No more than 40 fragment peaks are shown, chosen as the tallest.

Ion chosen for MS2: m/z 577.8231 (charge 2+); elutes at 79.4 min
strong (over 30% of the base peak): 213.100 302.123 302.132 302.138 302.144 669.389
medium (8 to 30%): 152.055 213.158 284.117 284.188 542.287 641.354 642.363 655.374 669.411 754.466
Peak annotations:
ion	m/z
y3	302.132
b2	213.158
b6	669.389
ID: VLVVEELAPDA, probable
Theoretical neutral mass: 1153.6231 Da; Mass error: +7.4 ppm; Bonds covered: 3 of 10; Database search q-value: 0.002; Organism: Chlamydomonas reinhardtii; Observed mass: 1153.632 Da

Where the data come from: This one is from Chlamydomonas reinhardtii. Digestion protease: trypsin. Analysis was carried out on TripleTOF 5600.